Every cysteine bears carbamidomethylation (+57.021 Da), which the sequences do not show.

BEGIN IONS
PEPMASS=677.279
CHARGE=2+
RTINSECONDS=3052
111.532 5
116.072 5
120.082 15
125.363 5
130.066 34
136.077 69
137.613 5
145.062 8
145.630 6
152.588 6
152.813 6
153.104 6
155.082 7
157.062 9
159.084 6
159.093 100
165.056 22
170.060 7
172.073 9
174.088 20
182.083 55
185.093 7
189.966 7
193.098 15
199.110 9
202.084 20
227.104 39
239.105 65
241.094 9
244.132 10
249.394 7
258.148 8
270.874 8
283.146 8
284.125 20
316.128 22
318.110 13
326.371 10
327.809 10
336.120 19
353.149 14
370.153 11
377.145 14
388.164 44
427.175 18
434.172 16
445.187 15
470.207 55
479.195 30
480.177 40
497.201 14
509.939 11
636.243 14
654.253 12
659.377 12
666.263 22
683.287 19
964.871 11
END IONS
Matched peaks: 182.08 y1; 239.11 y2; 353.15 y3; 497.20 y5; 683.29 y6; 202.08 b2; 388.16 b3; 445.19 b4; 336.12 y3-NH3; 479.20 y5-H2O; 480.18 y5-NH3; 666.26 y6-NH3; 370.15 b3-H2O; 427.18 b4-H2O; 654.25 b6-NH3; 174.09 a2; 145.06 int. GS; 155.08 int. GP; 172.07 int. NG; 199.11 int. PE-CO; 227.10 int. PE; 284.13 int. GPE; 316.13 int. GSNG; 470.21 int. WGPE; 136.08 imm Y; 159.09 imm W
Call: NSWGPEWGSNGY
Posterior probability: 0.99
Mods: none; Protein match: Cathepsin L2 (CTSV, O60911); Measured neutral mass: 1352.543 Da

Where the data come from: The specimen is from Homo sapiens. The fragmentation method was HCD.